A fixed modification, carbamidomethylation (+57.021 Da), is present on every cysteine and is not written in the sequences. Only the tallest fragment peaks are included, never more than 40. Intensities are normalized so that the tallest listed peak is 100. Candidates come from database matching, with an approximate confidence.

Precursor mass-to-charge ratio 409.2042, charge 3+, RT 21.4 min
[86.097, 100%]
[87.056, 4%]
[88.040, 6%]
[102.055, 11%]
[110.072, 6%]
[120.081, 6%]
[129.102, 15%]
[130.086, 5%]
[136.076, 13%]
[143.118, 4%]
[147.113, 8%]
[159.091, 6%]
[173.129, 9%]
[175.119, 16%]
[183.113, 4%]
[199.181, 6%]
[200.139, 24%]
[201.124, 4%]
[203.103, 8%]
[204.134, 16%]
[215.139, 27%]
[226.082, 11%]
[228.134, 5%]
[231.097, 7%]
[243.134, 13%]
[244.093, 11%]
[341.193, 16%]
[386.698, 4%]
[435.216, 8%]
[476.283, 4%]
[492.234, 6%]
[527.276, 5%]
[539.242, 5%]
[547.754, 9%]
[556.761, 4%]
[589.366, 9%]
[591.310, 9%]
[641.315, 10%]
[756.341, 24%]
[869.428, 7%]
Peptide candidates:
#1 IENLDNWHGK (secure)
PTMs: none; Monoisotopic mass: 1224.5887 Da; Precursor error: +1.7 ppm; Explained intensity: 77%; Bonds covered: 9 of 9; Measured neutral mass: 1224.591 Da; Order not fixed by the main ion series: none
Fragment annotation:
ion	m/z
imm(L/I)	86.097
imm(N)	87.056
imm(D)	88.040
imm(E)	102.055
imm(H)	110.072
y1-H2O	129.102
y1-NH3	130.086
y1	147.113
imm(W)	159.091
int. NL-CO	200.139
y2	204.134
a2	215.139
int. EN-H2O	226.082
int. NL	228.134
b2	243.134
int. EN	244.093
y3	341.193
y7++	435.216
y8++	492.234
y4	527.276
y9-H2O++	547.754
y9++	556.761
y5	641.315
y6	756.341
y7	869.428

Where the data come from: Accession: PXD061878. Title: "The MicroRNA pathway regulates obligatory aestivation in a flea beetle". Derived from Psylliodes chrysocephalus. Enzyme: trypsin. Instrument used: Q Exactive. Fragmentation used: HCD.